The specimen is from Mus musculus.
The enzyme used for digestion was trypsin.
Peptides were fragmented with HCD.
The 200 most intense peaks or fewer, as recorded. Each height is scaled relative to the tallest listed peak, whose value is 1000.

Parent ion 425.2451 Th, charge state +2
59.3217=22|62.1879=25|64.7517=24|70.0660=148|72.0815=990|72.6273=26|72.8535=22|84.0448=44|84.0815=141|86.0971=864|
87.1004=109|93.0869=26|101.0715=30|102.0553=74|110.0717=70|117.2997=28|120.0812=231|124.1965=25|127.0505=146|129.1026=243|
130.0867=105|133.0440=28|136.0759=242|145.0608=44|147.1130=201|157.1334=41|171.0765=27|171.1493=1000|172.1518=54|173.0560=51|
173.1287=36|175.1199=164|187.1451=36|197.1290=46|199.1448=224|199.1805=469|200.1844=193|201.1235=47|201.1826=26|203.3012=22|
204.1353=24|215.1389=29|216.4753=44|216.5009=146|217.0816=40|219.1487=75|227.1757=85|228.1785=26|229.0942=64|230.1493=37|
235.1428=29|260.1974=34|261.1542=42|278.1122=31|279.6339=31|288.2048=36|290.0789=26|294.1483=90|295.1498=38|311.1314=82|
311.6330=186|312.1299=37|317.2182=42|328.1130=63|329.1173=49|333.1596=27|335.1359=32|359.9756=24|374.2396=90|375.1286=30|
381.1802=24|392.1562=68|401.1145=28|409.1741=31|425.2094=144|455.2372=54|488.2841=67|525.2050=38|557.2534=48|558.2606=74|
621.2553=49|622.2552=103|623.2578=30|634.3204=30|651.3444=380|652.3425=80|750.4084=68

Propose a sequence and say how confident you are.
VVYNGGIK, 99%

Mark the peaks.
mz,ion
72.08,Imm-V
84.08,Imm-K-NH3
86.10,Imm-L/I
87.10,Imm-L/I isotope
129.10,y1-H2O+
130.09,y1-NH3+
136.08,Imm-Y
147.11,y1+
171.15,a2+
172.15,a2+ isotope
199.14,b2+
229.09,NGG internal
260.20,y2+
278.11,YN internal
317.22,y3+
335.14,YNG internal
374.24,y4+
392.16,YNGG internal
488.28,y5+
634.32,y6-NH3+
651.34,y6+
652.34,y6+ isotope
750.41,y7+

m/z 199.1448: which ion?
The ion observed at m/z 199.1448 is b2+. It represents the first 2 residues (VV), charge 1+.

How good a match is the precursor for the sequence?
Computed m/z 425.2451, giving +0.1 ppm error.